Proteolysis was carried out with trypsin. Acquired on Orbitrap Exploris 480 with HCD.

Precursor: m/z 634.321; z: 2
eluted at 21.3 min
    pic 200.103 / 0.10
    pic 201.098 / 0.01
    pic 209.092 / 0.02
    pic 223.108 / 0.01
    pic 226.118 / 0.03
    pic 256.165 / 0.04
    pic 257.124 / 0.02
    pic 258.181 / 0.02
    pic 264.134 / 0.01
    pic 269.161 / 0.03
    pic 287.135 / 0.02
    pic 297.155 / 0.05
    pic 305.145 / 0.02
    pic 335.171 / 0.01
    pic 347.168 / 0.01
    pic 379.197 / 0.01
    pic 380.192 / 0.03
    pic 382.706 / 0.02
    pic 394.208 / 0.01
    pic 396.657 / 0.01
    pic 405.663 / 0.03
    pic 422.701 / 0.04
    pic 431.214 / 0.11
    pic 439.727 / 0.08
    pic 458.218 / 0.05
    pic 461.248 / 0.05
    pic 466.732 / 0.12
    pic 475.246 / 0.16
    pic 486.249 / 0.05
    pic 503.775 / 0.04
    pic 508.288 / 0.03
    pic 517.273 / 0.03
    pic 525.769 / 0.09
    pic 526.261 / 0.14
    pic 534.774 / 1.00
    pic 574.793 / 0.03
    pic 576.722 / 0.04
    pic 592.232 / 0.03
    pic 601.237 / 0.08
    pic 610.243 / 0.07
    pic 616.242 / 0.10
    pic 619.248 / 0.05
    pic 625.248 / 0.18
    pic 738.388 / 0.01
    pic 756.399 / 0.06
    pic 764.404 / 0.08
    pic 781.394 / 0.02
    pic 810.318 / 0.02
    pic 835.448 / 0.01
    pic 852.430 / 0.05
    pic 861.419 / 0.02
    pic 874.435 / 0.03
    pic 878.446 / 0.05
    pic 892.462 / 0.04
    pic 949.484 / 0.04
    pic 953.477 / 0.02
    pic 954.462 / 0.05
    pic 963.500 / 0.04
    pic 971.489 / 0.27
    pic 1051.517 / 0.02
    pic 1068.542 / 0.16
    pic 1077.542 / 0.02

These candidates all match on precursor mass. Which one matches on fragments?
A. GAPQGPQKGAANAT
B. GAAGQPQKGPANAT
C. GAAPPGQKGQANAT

Option C: GAAPPGQKGQANAT.

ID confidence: 99%
Ion assignments: 200.103 is b3; 257.124 is int GQA; 269.161 is a4; 287.135 is y3-H2O; 297.155 is b4; 305.145 is y3; 380.192 is int PPGQ; 382.706 is b9++; 394.208 is b5; 486.249 is y10++; 508.288 is int PPGQK; 525.769 is y11-H2O++; 526.261 is y11-NH3++; 534.774 is y11++; 574.793 is b13++; 764.404 is b9; 874.435 is y9; 892.462 is b10; 953.477 is y10-H2O; 954.462 is y10-NH3; 963.500 is b11; 971.489 is y10; 1051.517 is y11-NH3; 1068.542 is y11; 1077.542 is b12